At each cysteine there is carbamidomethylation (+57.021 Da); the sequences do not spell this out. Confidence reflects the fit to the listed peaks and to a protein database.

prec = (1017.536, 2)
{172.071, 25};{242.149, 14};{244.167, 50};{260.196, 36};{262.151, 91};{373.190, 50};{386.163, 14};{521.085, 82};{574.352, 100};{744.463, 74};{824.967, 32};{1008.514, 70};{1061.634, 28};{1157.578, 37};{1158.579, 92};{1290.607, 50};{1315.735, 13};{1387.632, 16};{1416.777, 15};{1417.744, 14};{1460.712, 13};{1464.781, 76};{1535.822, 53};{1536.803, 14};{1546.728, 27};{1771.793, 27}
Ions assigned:
  260.196 y2
  574.352 y6
  744.463 y8
  1061.634 y11
  1464.781 y14
  1535.822 y15
  824.967 y16(2+)
  172.071 b2
  386.163 b4
  1290.607 b12
  1460.712 b14
  1008.514 parent-18(2+)
  242.149 int AVA
Candidates, best first:
1. GNVDLACDKFAVAVGSGILK | 90%
Calculated monoisotopic mass: 2033.0616 Da
Cleavages seen: 8 of 19
Organism: Pseudomonas putida
Neutral mass: 2033.057 Da

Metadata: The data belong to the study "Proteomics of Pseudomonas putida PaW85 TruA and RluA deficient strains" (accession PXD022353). The sample was obtained from Pseudomonas putida KT2440. Recorded for this sample: strain: PaW85 (KT2440 isogenic); material: whole cells; genotype: wild type; medium: M9 glucose + casamino acids; time: mid-log phase. Protease: trypsin. MS/MS acquired on LTQ Orbitrap XL.